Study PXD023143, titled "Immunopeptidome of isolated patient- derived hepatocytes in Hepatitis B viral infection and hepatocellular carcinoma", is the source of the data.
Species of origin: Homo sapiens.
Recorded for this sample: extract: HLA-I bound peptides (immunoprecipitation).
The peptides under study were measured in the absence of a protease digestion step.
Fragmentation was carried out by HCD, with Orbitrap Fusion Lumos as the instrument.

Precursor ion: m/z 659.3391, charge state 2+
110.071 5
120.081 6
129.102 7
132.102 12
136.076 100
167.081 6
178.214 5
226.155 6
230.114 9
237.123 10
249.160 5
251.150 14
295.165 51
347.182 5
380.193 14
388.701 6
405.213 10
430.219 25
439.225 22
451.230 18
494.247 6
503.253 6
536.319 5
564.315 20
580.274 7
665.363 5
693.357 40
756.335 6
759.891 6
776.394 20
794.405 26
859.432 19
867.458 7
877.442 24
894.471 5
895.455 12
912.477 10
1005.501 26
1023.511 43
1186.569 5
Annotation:
136.076 Y immonium
295.165 y2
1023.511 b9
693.357 b6
1005.501 b9-H2O
794.405 b7
877.442 b8-H2O
439.225 b8-H2O++
776.394 b7-H2O
564.315 b5
451.230 b4
251.150 b2
380.193 b3
132.102 y1
895.455 b8
405.213 y3-H2O
230.114 TQ internal
867.458 a8
388.701 b7-H2O++
503.253 b9-H2O++
665.363 a6
536.319 a5
1186.569 b10
347.182 b6++
110.071 H immonium
Peptide candidates: {"IHEALETTQYL": "secure, 99%"}
Modifications: none
Intensity explained: 80%
Bonds covered: 9 of 10
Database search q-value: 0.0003
Source protein: Collagen alpha-2(VI) chain (COL6A2, P12110)
Order taken from the database: I1-H2